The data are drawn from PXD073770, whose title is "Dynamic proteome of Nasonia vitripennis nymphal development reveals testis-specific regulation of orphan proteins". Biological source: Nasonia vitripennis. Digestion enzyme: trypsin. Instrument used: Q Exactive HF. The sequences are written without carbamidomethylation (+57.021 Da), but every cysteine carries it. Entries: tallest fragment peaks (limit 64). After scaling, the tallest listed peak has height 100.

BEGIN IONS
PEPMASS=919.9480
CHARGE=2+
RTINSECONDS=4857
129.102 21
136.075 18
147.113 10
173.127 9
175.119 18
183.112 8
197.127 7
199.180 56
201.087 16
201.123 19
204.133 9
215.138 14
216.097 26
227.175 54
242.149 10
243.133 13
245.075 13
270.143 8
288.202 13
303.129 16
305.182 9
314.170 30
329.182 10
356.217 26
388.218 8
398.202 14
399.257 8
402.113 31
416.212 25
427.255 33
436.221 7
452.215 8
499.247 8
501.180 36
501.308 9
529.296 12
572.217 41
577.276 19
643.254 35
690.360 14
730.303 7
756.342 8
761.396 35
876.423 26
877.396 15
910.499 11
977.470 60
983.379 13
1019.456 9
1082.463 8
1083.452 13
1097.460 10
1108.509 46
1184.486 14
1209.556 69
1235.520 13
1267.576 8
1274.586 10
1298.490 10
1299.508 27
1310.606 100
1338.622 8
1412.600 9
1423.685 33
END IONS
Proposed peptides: {"LSSQLTTMTDALCELR": "highly likely"}
Precursor error: -5.4 ppm | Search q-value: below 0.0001 | Neutral mass: 1837.881 Da
Annotation: {"175.119": "y1", "288.202": "y2", "577.276": "y4", "690.360": "y5", "761.396": "y6", "876.423": "y7", "977.470": "y8", "1108.509": "y9", "1209.556": "y10", "1310.606": "y11", "1423.685": "y12", "201.123": "b2", "416.212": "b4", "529.296": "b5", "183.112": "b2-H2O", "270.143": "b3-H2O", "398.202": "b4-H2O", "173.127": "a2", "388.218": "a4", "197.127": "int(LT-H2O)", "215.138": "int(LT)", "216.097": "int(SQ)", "242.149": "int(QL)", "243.133": "int(EL)", "303.129": "int(SSQ)", "329.182": "int(SQL)"}